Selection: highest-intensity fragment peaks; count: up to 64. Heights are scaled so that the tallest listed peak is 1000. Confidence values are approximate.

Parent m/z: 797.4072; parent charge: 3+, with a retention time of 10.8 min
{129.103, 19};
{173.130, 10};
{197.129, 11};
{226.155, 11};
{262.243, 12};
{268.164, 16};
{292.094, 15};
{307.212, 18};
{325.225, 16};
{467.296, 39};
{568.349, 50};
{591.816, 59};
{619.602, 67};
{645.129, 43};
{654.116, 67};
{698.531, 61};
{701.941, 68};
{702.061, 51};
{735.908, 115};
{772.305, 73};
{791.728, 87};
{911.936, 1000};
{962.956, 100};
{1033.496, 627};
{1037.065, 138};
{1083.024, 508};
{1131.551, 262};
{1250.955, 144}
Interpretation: KPVAATPAGENGDESAPTTARPPR [0.90]
Error: +0.5 ppm | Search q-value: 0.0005 | Neutral mass: 2389.200 Da | Order taken from the database: P7-D13, E14-R24
Assigned peaks: 591.816 (y11++), 911.936 (y18++), 1033.496 (y21++), 1083.024 (y22++), 1131.551 (y23++), 226.155 (b2), 325.225 (b3), 467.296 (b5), 568.349 (b6), 307.212 (b3-H2O), 791.728 (prec-NH3+++), 197.129 (int PV), 268.164 (int PVA)

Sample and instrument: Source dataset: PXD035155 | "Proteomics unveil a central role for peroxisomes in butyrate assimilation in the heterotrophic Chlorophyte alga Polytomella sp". Derived from Polytomella sp. SAG 198.80. Experimental condition: strain: SAG 198.80; material: cells; medium: HAP medium with acetate (1 gC/L); time: exponential growth phase. Proteins were proteolysed with trypsin. For these measurements the instrument was Q Exactive HF.